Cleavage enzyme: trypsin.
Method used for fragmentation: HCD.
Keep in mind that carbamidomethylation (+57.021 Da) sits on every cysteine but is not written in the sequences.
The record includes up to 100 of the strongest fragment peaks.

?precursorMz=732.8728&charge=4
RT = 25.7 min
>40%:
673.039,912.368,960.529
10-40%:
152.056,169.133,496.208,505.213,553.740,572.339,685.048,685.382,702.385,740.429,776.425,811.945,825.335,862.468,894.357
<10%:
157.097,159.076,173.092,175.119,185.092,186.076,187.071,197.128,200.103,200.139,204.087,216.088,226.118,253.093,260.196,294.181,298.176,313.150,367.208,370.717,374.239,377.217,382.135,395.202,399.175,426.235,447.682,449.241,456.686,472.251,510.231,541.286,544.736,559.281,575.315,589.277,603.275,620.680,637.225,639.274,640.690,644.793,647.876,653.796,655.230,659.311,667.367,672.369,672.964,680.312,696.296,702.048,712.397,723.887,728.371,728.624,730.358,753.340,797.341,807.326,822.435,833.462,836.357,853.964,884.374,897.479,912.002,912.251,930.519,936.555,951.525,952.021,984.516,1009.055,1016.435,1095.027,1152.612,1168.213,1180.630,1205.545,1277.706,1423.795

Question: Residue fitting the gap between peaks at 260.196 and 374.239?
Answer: gap=114.043; residue=asparagine (N); residue mass=114.043

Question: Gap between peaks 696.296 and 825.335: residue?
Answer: The gap equals 129.039 and corresponds to glutamate (E), which has a residue mass of 129.043.

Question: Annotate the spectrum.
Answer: 260.196: y2 +LK; 374.239: y3 +N; 572.339: y5 +PT; 740.429: y7 +PA; 370.717: y7^2+; 936.555: y9 +PV; 647.876: y12^2+ +TTR; 1423.795: y13 +E; 712.397: y13^2+; 776.425: y14^2+ +Q; 811.945: y15^2+ +A; 862.468: y16^2+ +T; 575.315: y16^3+; 912.002: y17^2+ +V; 960.529: y18^2+ +P; 640.690: y18^3+; 1009.055: y19^2+ +P; 673.039: y19^3+; 702.048: y20^3+ +S; 159.076: b2 +SA; 395.202: b4 +VH; 510.231: b5 +D; 639.274: b6 +E; 696.296: b7 +G; 825.335: b8 +E; 912.368: b9 +S; 456.686: b9^2+; 505.213: b10^2+ +P; 553.740: b11^2+ +P; 1205.545: b12 +V; 603.275: b12^2+; 653.796: b13^2+ +T; 753.340: b15^2+ +AQ; 1095.027: b21^2+; 730.358: b21^3+; 951.525: y18-H2O^2+; 952.021: y18-NH3^2+; 807.326: b8-H2O; 894.357: b9-H2O; 447.682: b9-H2O^2+; 496.208: b10-H2O^2+; 544.736: b11-H2O^2+; 644.793: b13-H2O^2+; 680.312: b14-H2O^2+; 367.208: a4; 797.341: a8; 884.374: a9; 728.371: precursor-H2O^4+; 157.097: int. SP-CO; 169.133: int. PV-CO; 173.092: int. TA; 185.092: int. SP; 187.071: int. EG; 197.128: int. PV; 200.103: int. AQ; 253.093: int. HD; 294.181: int. PPV; 298.176: int. PVT; 313.150: int. PTN; 382.135: int. HDE; 426.235: int. PTNL; 702.385: y20^3+ iso1; 728.624: precursor-H2O^4+ iso1

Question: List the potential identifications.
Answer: SAVHDEGESPPVTAQETTRPVPAPTNLK
Confidence in the match: 0.99

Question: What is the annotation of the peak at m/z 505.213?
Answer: Ion b10^2+ is the peak at m/z 505.213: the first 10 residues (SAVHDEGESP), charge 2+.

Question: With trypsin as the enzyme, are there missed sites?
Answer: No missed cleavages.